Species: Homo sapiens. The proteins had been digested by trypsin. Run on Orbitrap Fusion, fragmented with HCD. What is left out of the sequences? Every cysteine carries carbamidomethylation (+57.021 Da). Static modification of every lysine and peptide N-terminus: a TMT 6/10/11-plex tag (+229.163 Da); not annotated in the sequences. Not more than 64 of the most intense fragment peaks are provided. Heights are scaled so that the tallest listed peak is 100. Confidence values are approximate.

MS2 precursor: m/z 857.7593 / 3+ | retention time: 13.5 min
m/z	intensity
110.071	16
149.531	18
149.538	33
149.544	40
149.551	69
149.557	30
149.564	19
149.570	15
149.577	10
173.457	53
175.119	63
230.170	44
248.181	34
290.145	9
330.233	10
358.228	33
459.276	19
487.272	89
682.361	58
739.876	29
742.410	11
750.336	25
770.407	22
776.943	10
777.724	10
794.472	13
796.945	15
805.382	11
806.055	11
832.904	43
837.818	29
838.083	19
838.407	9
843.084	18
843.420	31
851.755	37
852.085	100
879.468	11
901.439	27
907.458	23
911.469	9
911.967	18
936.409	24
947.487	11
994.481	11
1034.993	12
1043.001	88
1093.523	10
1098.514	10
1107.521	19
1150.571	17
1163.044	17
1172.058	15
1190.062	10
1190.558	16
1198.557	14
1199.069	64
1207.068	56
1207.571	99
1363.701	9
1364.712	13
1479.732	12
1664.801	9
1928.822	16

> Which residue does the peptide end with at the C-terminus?
R, arginine.

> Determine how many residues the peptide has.
19 residues in total.

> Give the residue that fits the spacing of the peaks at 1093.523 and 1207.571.
The residue mass of asparagine (N) is 114.043, which matches the gap of 114.048.

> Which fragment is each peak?
y1	175.119
y2	290.145
y7	750.336
y9	936.409
y11	1364.712
y12^2+	739.876
y14	1664.801
y14^2+	832.904
y15^2+	901.439
y16^2+	994.481
y17^2+	1043.001
y18^2+	1107.521
b1	358.228
b2	487.272
b4	770.407
b5	907.458
b7	1093.523
b8	1207.571
b12^2+	911.469
b18^2+	1199.069
y18-H2O^2+	1098.514
b8-NH3	1190.558
b18-H2O^2+	1190.062
a1	330.233
a2	459.276
a4	742.410
a5	879.468
precursor-H2O^3+	851.755
precursor-NH3^3+	852.085
H immonium	110.071
cleaved tag	230.170
b12^2+ isotope	911.967

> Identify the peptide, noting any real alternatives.
QEPWHGENAKGESGQSTN[Deamidated]R, almost certain

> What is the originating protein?
Semenogelin-1 (SEMG1, P04279), residues 395 to 413.

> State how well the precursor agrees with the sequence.
m/z calculated: 857.7578. Resulting error: +1.8 ppm.

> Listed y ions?
y1, y2, y7, y9, y11, y12, y14, y15, y16, y17 and y18.

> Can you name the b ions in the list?
b1, b2, b4, b5, b7, b8, b12 and b18.